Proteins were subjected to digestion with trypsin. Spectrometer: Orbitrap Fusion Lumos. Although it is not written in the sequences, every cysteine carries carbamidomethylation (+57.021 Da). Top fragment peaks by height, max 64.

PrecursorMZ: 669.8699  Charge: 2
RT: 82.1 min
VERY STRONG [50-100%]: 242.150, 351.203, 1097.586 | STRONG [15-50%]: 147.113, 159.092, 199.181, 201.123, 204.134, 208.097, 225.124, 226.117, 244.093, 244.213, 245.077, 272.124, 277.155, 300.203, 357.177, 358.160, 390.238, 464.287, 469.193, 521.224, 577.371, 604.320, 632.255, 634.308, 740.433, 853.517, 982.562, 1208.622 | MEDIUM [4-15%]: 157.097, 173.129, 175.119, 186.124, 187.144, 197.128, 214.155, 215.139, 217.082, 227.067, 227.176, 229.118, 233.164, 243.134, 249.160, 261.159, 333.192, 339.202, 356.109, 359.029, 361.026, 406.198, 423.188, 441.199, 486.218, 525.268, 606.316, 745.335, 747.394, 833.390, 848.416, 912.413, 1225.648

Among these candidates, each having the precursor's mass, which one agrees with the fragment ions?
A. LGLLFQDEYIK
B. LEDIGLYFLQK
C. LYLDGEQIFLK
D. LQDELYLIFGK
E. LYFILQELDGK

Best fit: D

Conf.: near certain, 99%
Explained peaks:
* 147.113 = y1
* 204.134 = y2
* 351.203 = y3
* 464.287 = y4
* 577.371 = y5
* 740.433 = y6
* 853.517 = y7
* 982.562 = y8
* 1097.586 = y9
* 1225.648 = y10
* 242.150 = b2
* 357.177 = b3
* 486.218 = b4
* 186.124 = y2-H2O
* 333.192 = y3-H2O
* 1208.622 = y10-NH3
* 604.320 = y10-H2O²⁺
* 225.124 = b2-NH3
* 469.193 = b4-NH3
* 745.335 = b6-NH3
* 214.155 = a2
* 199.181 = int. LI-CO
* 215.139 = int. EL-CO
* 217.082 = int. DE-CO
* 227.067 = int. DE-H2O
* 227.176 = int. LI
* 233.164 = int. IF-CO
* 243.134 = int. EL
* 244.093 = int. QD
* 245.077 = int. DE
* 249.160 = int. LY-CO
* 261.159 = int. IF
* 277.155 = int. LY
* 358.160 = int. DEL
* 390.238 = int. LYL
* 406.198 = int. ELY
* 521.224 = int. DELY